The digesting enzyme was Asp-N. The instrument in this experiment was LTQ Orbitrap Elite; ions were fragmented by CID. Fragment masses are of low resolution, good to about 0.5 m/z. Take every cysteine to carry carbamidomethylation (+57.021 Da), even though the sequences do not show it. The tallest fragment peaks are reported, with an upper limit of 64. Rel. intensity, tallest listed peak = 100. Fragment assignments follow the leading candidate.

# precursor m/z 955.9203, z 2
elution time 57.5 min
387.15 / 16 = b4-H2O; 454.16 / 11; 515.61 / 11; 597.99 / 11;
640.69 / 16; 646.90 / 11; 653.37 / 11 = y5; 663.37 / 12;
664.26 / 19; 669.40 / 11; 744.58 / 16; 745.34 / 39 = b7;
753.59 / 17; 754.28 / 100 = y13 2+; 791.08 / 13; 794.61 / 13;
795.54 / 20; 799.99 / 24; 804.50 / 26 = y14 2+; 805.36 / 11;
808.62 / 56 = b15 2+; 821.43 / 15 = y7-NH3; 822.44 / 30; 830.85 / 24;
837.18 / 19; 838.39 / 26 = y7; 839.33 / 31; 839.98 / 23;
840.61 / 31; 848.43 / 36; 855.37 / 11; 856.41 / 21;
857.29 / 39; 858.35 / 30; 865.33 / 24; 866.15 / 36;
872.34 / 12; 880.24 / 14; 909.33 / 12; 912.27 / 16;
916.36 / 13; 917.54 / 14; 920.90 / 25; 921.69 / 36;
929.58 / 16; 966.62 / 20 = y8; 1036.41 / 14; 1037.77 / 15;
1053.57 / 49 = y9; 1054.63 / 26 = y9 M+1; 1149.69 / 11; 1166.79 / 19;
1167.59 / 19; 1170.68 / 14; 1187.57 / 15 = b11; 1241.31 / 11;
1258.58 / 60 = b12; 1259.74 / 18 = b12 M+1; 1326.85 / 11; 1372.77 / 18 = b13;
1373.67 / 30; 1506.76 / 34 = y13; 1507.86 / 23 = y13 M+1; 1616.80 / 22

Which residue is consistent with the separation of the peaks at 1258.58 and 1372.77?
Observed 114.19, residue mass 114.04, matched to asparagine (N).

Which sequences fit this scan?
1. DSTTPNELSKNANNENY (99%)

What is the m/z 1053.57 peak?
At m/z 1053.57 the ion is y9, which denotes the last 9 residues (SKNANNENY), charge 1+.

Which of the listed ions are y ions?
y5, y7, y8, y9, y13 and y14.